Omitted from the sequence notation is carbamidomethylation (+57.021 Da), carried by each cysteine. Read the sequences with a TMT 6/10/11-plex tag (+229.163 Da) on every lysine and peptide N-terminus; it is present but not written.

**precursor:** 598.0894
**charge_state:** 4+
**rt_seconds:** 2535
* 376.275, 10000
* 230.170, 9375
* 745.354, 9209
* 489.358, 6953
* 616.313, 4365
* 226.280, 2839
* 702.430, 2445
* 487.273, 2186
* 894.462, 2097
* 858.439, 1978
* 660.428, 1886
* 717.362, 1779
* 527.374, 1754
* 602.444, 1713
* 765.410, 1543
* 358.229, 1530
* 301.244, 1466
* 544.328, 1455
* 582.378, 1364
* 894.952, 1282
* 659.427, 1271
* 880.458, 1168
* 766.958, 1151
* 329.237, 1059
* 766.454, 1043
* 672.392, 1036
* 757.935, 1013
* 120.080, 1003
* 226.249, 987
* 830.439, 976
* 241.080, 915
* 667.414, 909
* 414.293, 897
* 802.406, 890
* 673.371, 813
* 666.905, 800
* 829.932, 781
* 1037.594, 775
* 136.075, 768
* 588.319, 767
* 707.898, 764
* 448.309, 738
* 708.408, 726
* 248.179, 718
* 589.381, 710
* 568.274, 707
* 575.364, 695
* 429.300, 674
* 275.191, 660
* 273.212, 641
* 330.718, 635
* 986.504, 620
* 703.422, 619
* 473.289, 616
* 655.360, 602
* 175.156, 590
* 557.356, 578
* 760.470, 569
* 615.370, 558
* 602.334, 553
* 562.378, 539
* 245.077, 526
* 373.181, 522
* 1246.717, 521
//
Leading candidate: QEEELQAKDEELLK [99%]
Theoretical neutral mass: 2388.3357 Da | Cleavages seen: 13 of 13 | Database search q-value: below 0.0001 | Source protein: Myosin-10 (MYH10, P35580) | Organism: Homo sapiens | Precursor neutral mass: 2388.328 Da | Residues the ladder does not order: none
What each peak is: y1 = 376.275 | y2 = 489.358 | y3 = 602.444 | y7 2+ = 666.905 | y8 2+ = 702.430 | y9 2+ = 766.454 | b1 = 358.229 | b2 = 487.273 | b3 = 616.313 | b4 = 745.354 | b5 = 858.439 | b6 = 986.504 | b8 2+ = 707.898 | b9 2+ = 765.410 | b10 2+ = 829.932 | b11 2+ = 894.462 | y9-NH3 2+ = 757.935 | a3 = 588.319 | a4 = 717.362 | a5 = 830.439 | int. DE = 245.077 | int. AK = 429.300 | int. KD = 473.289 | int. AKD = 544.328 | int. KDE = 602.334 | int. AKDE = 673.371 | cleaved tag = 230.170 | y9 2+ iso1 = 766.958

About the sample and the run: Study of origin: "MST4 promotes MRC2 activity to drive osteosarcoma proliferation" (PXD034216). Sample origin: Homo sapiens. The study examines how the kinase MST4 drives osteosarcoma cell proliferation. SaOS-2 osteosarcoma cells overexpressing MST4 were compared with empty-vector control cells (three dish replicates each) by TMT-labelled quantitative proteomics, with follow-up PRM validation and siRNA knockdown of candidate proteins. The sample: strain: SaOS-2; material: osteosarcoma cells; tmt mix: MST4 overexpression and empty vector control, three replicates each. The sample was digested using trypsin. Fragment spectra were generated by HCD and measured on Orbitrap Fusion.